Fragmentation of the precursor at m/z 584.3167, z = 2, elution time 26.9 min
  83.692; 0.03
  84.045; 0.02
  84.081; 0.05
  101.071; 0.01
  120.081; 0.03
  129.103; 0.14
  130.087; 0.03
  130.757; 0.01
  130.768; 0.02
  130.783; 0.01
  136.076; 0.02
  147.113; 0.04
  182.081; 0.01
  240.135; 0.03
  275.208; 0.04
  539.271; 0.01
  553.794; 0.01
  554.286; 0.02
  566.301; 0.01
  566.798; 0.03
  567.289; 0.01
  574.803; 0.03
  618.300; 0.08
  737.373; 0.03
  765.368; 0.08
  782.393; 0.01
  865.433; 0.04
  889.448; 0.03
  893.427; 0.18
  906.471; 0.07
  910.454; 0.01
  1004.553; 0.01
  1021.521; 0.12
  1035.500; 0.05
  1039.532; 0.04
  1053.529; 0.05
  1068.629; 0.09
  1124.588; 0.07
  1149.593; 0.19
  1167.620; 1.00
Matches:
- GRFQEFQKK: almost certain, 99%
Modified residues: none; Elemental formula: C53H82N16O14; Calculated mass: 1166.6196 Da; Bonds covered: 4 of 8; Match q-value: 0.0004; Species: Homo sapiens; Measured neutral mass: 1166.619 Da; Order taken from the database: G1-E5
Peak identities: 147.11 [y1], 275.21 [y2], 618.30 [b5], 765.37 [b6], 893.43 [b7], 1021.52 [b8], 129.10 [y1-H2O], 130.09 [y1-NH3], 737.37 [a6], 865.43 [a7], 1167.62 [p], 84.05 [imm. E-H2O], 84.08 [imm. K-NH3], 101.07 [imm. Q], 120.08 [imm. F]

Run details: Source species: Homo sapiens. Conditions of this sample: material: ovarian tumor tissue; clinical group: high-grade serous ovarian carcinoma; extract: MHC class I immunoprecipitated peptides (W6/32). The peptides were measured without protease digestion. Instrument used: Q Exactive HF.